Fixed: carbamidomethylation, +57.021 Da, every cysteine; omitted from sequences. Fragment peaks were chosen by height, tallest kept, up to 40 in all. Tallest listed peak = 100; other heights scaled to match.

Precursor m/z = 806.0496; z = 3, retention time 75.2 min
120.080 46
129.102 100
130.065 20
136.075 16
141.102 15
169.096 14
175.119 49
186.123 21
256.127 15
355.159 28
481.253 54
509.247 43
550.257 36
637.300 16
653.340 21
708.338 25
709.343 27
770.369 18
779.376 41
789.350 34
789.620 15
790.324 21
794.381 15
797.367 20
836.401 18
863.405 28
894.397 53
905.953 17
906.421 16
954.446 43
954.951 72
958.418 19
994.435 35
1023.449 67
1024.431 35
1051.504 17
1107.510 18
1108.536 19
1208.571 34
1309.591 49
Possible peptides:
1) (-17.03)-QMFHPEQLITGKEDAANNYAR - probable, 90%
Modified residues: cyclisation to pyroglutamate on the N-terminus
Elemental formula: C105H158N30O34S
Theoretical neutral mass: 2415.1277 Da
Mass error: -0.3 ppm
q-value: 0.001
Observed mass: 2415.127 Da
Order not shown by the fragments: Q1-L8, G11-K12, N17-A20
Marked peaks:
1023.449  y9
894.397  y8
1309.591  y12
175.119  y1
120.080  Imm-F
779.376  y7
994.435  b8
1208.571  b10
355.159  int(PEQ)
708.338  y6
1107.510  b9
637.300  y5
136.075  Imm-Y

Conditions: Digested with trypsin. Acquisition was done on Q Exactive HF.